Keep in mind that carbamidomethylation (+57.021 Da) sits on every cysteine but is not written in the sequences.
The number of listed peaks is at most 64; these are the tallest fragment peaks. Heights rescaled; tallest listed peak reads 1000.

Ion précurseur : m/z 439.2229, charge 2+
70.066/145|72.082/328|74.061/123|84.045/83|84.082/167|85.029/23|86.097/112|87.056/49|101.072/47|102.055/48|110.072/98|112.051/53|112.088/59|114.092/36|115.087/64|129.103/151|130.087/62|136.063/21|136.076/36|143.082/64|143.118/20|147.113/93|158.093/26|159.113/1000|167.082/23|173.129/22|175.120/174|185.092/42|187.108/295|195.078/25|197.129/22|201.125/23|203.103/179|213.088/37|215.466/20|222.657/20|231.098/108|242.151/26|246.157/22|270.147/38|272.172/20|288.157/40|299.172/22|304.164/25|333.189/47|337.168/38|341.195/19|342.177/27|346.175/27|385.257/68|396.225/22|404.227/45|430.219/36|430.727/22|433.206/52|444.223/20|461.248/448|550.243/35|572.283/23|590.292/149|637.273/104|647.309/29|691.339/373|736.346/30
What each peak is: 175.120: y1 +R, 246.157: y2 +A, 333.189: y3 +S, 404.227: y4 +A, 461.248: y5 +G, 590.292: y6 +E, 691.339: y7 +T, 346.175: y7^2, 187.108: b2 +SV, 288.157: b3 +T, 158.093: y1-17, 444.223: y5-17, 572.283: y6-18, 337.168: y7-18^2, 270.147: b3-18, 159.113: a2, 430.219: precursor-18^2, 173.129: internal-VT-28, 201.125: internal-VT, 203.103: internal-TE-28, 213.088: internal-TE-18, 231.098: internal-TE, 72.082: Imm-V, 74.061: Imm-T, 84.045: Imm-E-18, 102.055: Imm-E, 112.088: Imm-R-17
Match: SVTEGASAR
Estimated probability: 99%
Elemental formula: C34H60N12O15 | Calculated mass: 876.4301 Da | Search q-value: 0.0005 | Protein's organism: Homo sapiens | Observed mass: 876.431 Da
Likely interfering peptide: AAVSTNCR/2 at m/z 439.71, with 143.082: b2, 242.151: b3, 550.243: y4, 637.273: y5, 736.346: y6

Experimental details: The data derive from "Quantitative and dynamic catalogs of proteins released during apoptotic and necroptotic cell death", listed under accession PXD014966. Organism: Homo sapiens. Sample details: time: 3 h; method: label-free. Digestion: trypsin. Spectra were acquired by HCD fragmentation.